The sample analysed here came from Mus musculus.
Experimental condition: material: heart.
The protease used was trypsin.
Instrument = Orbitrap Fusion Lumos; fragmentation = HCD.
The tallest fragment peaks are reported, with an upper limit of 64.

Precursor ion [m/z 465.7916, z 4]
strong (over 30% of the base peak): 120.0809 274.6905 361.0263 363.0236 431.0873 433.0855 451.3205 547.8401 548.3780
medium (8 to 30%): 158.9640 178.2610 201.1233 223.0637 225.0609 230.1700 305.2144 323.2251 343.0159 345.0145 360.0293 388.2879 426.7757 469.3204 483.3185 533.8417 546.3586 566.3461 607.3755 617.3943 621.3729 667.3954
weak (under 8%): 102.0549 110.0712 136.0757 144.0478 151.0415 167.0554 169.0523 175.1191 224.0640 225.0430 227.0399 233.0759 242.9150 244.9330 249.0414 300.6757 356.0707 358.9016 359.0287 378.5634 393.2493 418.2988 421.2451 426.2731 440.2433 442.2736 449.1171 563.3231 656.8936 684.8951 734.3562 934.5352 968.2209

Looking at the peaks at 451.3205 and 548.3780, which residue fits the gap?
Peak-to-peak difference 97.0575; matches proline (P), residue mass 97.0528.

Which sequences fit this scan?
(tmtpro)-DK(tmtpro)LEFAPK(tmtpro)
Match probability: 99%

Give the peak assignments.
y1 451.3205, y2 548.3780, y2 2+ 274.6905, b2 2+ 426.7757, b3 2+ 483.3185, b4 2+ 547.8401, b5 2+ 621.3729, b6 2+ 656.8936, imm. E 102.0549, imm. F 120.0809, tag ion 305.2144

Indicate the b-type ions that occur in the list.
b2, b3, b4, b5 and b6.